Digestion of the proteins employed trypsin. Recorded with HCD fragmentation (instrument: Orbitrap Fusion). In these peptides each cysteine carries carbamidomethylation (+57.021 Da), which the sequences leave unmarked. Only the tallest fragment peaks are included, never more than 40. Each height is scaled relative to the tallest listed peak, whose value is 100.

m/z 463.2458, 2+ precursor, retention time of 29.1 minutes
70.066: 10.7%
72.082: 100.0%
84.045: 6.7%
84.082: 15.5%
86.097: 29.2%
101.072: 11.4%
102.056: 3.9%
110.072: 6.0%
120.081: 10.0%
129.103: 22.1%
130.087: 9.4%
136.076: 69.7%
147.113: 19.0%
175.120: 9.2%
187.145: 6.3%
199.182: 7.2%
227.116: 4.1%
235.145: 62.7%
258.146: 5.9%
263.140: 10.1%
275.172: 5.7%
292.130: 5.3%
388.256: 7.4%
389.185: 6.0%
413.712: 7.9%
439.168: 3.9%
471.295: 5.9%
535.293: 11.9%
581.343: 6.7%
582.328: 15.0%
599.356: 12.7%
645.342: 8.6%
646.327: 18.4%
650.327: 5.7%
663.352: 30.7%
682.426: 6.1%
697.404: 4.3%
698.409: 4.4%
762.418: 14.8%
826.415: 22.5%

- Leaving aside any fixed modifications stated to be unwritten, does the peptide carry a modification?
  Yes, report oxidation on M4.

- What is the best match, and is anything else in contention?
  VYQM[Oxidation]LQK (very strong, 99%)

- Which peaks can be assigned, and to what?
  72.082 → imm. V
84.045 → imm. Q-17
84.082 → imm. K-17
86.097 → imm. L/I
101.072 → imm. Q
129.103 → y1-18
130.087 → y1-17
136.076 → imm. Y
147.113 → y1
235.145 → a2
258.146 → y2-17
263.140 → b2
275.172 → y2
292.130 → int(YQ)
388.256 → y3
389.185 → int(QM[Oxidation]L)
413.712 → y6^2
439.168 → int(YQM[Oxidation])
471.295 → y4-64
535.293 → y4
599.356 → y5-64
646.327 → y5-17
663.352 → y5
762.418 → y6-64
826.415 → y6